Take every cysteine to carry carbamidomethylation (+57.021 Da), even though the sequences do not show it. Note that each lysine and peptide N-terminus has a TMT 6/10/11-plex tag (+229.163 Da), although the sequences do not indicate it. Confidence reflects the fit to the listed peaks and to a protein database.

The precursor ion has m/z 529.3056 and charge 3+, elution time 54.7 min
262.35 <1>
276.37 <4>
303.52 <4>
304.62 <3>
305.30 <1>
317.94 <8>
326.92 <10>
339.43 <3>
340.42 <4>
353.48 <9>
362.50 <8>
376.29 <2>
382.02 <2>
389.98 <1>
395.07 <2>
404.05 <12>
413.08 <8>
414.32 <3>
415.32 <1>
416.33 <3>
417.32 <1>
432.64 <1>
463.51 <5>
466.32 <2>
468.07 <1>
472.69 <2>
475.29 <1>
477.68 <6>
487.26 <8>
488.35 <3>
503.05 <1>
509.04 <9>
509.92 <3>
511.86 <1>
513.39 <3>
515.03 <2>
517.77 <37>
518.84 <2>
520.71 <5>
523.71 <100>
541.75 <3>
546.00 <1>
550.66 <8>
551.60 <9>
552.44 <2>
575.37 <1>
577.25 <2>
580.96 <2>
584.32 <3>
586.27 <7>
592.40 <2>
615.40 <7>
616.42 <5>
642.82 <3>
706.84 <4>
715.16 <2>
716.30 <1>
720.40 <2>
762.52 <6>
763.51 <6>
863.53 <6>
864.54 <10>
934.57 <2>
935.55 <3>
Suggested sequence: ALHTATFQALQR 0.99
PTMs: only the fixed ones
Formula: C68[13C]4H117N20[15N]O19
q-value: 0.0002
Species: Homo sapiens
Neutral mass: 1584.895 Da
Residues the ladder does not order: A1-H3, L10-R12
Peak assignments: {"416.33": "y3+ +LQR", "487.26": "y4+ +A", "615.40": "y5+ +Q", "762.52": "y6+ +F", "863.53": "y7+ +T", "551.60": "b3+ +ALH", "276.37": "b3++", "326.92": "b4++ +T", "362.50": "b5++ +A", "413.08": "b6++ +T", "317.94": "b4-H2O++", "353.48": "b5-H2O++", "404.05": "b6-H2O++", "523.71": "parent-H2O+++", "417.32": "y3+ M+1", "488.35": "y4+ M+1", "552.44": "b3+ M+1"}

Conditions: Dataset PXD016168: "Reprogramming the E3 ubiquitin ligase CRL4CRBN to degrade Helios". Species sampled: Homo sapiens. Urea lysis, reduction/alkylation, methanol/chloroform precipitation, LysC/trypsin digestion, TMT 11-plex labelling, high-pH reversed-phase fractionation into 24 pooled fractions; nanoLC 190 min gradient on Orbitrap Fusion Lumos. Sample details: run type: fraction series; strain: Jurkat; material: cells; health: T-cell acute lymphoblastic leukemia cell line; time: 4 hours; tmt channels: vehicle (DMSO) x3, ALV1 1 µM, ALV2 1 µM; fraction: 15. Proteolysis: trypsin. Data were collected with CID fragmentation on Orbitrap Fusion Lumos. The fragment scans are low resolution (about ±0.5 m/z).